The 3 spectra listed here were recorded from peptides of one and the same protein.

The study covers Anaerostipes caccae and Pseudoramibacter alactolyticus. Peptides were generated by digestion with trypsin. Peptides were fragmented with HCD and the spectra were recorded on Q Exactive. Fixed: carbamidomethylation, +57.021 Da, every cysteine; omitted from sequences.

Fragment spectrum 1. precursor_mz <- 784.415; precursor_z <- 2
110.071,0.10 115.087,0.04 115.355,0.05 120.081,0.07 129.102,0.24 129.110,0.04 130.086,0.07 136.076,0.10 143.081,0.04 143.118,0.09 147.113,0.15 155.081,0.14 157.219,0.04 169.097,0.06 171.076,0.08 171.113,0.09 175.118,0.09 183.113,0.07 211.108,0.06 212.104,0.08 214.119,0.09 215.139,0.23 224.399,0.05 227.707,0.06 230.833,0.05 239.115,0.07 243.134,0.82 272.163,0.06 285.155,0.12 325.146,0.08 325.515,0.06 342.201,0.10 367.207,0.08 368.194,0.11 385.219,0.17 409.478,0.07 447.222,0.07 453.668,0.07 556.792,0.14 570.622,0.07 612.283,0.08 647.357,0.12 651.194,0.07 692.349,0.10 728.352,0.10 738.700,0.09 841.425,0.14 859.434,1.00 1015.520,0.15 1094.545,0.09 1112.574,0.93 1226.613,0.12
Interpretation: IEVNPGVPDYVHTK, firm
Fragment ions: 147.11 y1, 385.22 y3, 647.36 y5, 859.43 y7, 1015.52 y9, 1112.57 y10, 556.79 y10(2+), 1226.61 y11, 243.13 b2, 342.20 b3, 129.10 y1-H2O, 130.09 y1-NH3, 367.21 y3-H2O, 368.19 y3-NH3, 841.43 y7-H2O, 215.14 a2, 155.08 PG internal, 212.10 NP internal, 214.12 VN internal, 239.12 HT internal, 110.07 imm(H), 136.08 imm(Y)

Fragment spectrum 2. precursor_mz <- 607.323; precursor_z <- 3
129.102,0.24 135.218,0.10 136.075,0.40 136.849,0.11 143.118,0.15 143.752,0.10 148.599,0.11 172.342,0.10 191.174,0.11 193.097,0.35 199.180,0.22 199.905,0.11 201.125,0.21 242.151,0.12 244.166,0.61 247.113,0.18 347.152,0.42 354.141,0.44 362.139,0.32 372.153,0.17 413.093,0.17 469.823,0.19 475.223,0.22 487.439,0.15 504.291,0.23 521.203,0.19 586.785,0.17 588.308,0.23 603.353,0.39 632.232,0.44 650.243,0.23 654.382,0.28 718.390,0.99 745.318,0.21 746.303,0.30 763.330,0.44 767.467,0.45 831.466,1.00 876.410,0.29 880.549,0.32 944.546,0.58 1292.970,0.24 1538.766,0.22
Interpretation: ENQYDIILLDVM[+15.9949]LPK, firm
Fragment ions: 244.17 y2, 504.29 y4, 603.35 y5, 718.39 y6, 831.47 y7, 944.55 y8, 372.15 b3, 650.24 b5, 763.33 b6, 876.41 b7, 129.10 y1-H2O, 654.38 y6-CH4SO, 767.47 y7-CH4SO, 880.55 y8-CH4SO, 354.14 b3-H2O, 632.23 b5-H2O, 745.32 b6-H2O, 746.30 b6-NH3, 247.11 VM[+15.9949] internal, 362.14 DVM[+15.9949] internal, 475.22 LDVM[+15.9949] internal, 521.20 NQYD internal, 136.08 imm(Y)

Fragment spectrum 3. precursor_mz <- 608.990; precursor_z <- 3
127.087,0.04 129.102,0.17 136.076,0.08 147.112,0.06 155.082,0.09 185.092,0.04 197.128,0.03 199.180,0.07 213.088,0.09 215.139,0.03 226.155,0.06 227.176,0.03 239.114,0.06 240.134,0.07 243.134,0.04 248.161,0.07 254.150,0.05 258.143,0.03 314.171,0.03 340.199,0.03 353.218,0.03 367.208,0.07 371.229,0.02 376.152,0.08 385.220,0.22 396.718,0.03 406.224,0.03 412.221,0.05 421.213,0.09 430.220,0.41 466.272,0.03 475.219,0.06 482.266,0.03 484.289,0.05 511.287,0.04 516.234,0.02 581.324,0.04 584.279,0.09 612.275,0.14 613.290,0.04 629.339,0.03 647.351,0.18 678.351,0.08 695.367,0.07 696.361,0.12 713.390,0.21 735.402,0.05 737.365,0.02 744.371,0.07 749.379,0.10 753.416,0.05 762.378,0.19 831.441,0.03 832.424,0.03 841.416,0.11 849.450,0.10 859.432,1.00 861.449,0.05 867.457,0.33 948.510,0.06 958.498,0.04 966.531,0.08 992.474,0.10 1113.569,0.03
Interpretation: EKIEVNPGVPDYVHTK, firm
Fragment ions: 147.11 y1, 248.16 y2, 385.22 y3, 484.29 y4, 647.35 y5, 762.38 y6, 859.43 y7, 430.22 y7(2+), 958.50 y8, 258.14 b2, 371.23 b3, 713.39 b6, 867.46 b8, 966.53 b9, 129.10 y1-H2O, 367.21 y3-H2O, 629.34 y5-H2O, 744.37 y6-H2O, 841.42 y7-H2O, 421.21 y7-H2O(2+), 240.13 b2-H2O, 353.22 b3-H2O, 482.27 b4-H2O, 581.32 b5-H2O, 695.37 b6-H2O, 696.36 b6-NH3, 396.72 b7-H2O(2+), 849.45 b8-H2O, 948.51 b9-H2O, 127.09 PG-CO internal, 155.08 PG internal, 185.09 PD-CO internal, 197.13 VP internal, 213.09 PD internal, 215.14 IE-CO internal, 239.11 HT internal, 243.13 IE internal, 254.15 PGV internal, 376.15 PDY internal, 475.22 VPDY internal, 612.28 PDYVH internal, 136.08 imm(Y)

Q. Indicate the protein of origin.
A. Stage 0 sporulation protein A homolog (ANACAC_01255, B0MCG4, Anaerostipes caccae).

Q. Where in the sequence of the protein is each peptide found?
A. ENQYDIILLDVMLPK (43-57), EKIEVNPGVPDYVHTK (204-219), IEVNPGVPDYVHTK (206-219).

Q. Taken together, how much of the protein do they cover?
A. That is 31 of 228 residues, so 14%.